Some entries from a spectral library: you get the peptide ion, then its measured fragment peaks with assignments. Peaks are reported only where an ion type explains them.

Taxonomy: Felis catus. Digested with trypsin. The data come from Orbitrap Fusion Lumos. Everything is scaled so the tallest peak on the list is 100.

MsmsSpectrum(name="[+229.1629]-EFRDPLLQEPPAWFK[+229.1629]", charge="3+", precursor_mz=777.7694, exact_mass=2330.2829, mass_to_charge=np.array([120.080, 159.091, 230.170, 376.277, 389.209, 439.259, 487.788, 523.344, 614.849, 679.370, 709.425, 727.896, 760.380, 780.461, 877.510, 974.566, 1329.737, 1357.731]), RelativeIntensity=np.array([20, 15, 60, 43, 41, 18, 100, 37, 51, 34, 58, 25, 29, 31, 58, 65, 31, 33]), ion=["Imm-F", "Imm-W", "cleaved tag", "y1", "b4^2+", "y5^2+", "y6^2+", "y2", "b8^2+", "b9^2+", "y3", "b10^2+", "b4-NH3", "y4", "y5", "y6", "a9", "b9"])
How sure: 99%

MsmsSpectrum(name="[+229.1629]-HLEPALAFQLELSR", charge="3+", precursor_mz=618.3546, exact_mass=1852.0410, mass_to_charge=np.array([101.071, 110.071, 120.081, 169.097, 175.119, 230.170, 276.134, 305.181, 353.708, 364.209, 367.229, 375.233, 380.223, 389.227, 480.313, 481.285, 504.278, 581.360, 609.357, 706.402, 728.395, 745.421, 749.454, 777.445, 890.531, 892.491, 961.567, 963.526, 1076.608, 1244.697]), RelativeIntensity=np.array([11, 49, 56, 18, 12, 75, 12, 13, 100, 13, 44, 16, 12, 63, 22, 10, 28, 10, 89, 10, 20, 43, 13, 57, 20, 59, 12, 65, 15, 14]), ion=["Imm-Q", "Imm-H", "Imm-F", "internal PA", "y1", "cleaved tag", "internal FQ", "b3^2+", "b4^2+", "y6-H2O^2+", "b1", "y3", "b5-H2O^2+", "b5^2+", "b2", "b7^2+", "y4", "a3", "b3", "b4", "y6-NH3", "y6", "a5", "b5", "b6", "y7", "b7", "y8", "y9", "y11"])
How sure: 99%

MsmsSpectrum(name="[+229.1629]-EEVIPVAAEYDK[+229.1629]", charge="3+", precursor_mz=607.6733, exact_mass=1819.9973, mass_to_charge=np.array([102.055, 115.086, 136.075, 143.081, 169.133, 173.092, 197.128, 201.086, 230.170, 268.165, 272.124, 339.203, 359.213, 376.275, 460.260, 468.243, 488.255, 491.302, 559.328, 587.323, 654.365, 672.412, 682.397, 700.406, 765.397, 783.407, 797.456, 854.444, 868.533, 896.526, 925.480, 939.565, 967.565, 1024.547, 1038.600, 1121.602, 1167.640]), RelativeIntensity=np.array([2, 2, 7, 3, 11, 3, 11, 3, 12, 15, 2, 2, 3, 36, 2, 1, 18, 28, 6, 47, 41, 5, 3, 100, 5, 15, 4, 13, 2, 16, 12, 1, 6, 1, 2, 2, 2]), ion=["Imm-E", "internal AA-CO", "Imm-Y", "internal AA", "internal PV-CO", "internal AE-CO", "internal PV", "internal AE", "cleaved tag", "internal PVA", "internal AAE", "internal PVAA", "b1", "y1", "a2", "internal PVAAE", "b2", "y2", "a3", "b3", "y3", "a4", "b4-H2O", "b4", "y4-H2O", "y4", "b5", "y5", "a6", "b6", "y6", "a7", "b7", "y7", "b8", "y8", "b9"])
How sure: 99%

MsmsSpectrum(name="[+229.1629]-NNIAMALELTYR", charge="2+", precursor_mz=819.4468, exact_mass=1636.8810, mass_to_charge=np.array([104.053, 136.076, 158.092, 175.118, 230.170, 237.123, 265.118, 316.217, 321.155, 338.182, 344.212, 422.203, 430.260, 458.255, 543.345, 552.313, 571.340, 642.375, 773.417, 810.933, 844.453, 865.476, 957.536, 996.517, 1067.553, 1086.580, 1180.635, 1199.657, 1294.678, 1300.708]), RelativeIntensity=np.array([11, 21, 15, 52, 100, 12, 22, 20, 25, 14, 46, 10, 22, 85, 42, 61, 49, 97, 71, 73, 88, 35, 45, 37, 81, 63, 27, 19, 53, 12]), ion=["Imm-M", "Imm-Y", "y1-NH3", "y1", "cleaved tag", "internal TY-CO", "internal TY", "a1", "y2-NH3", "y2", "b1", "y3-NH3", "a2", "b2", "a3", "y4", "b3", "b4", "b5", "prec-NH3^2+", "b6", "y7", "b7", "y8", "y9", "b8", "y10", "b9", "y11", "b10"])
How sure: 99%

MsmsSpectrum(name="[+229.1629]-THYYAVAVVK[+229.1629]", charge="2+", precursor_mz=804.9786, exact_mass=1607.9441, mass_to_charge=np.array([110.071, 230.170, 331.218, 376.277, 468.277, 475.344, 574.413, 603.344, 631.340, 645.449, 744.514, 776.393, 794.403, 815.558, 865.436, 964.507, 978.615]), RelativeIntensity=np.array([14, 100, 18, 37, 35, 21, 20, 20, 37, 48, 15, 21, 25, 37, 27, 25, 19]), ion=["Imm-H", "cleaved tag", "b1", "y1", "b2", "y2", "y3", "a3", "b3", "y4", "y5", "b4-H2O", "b4", "y6", "b5", "b6", "y7"])
How sure: 99%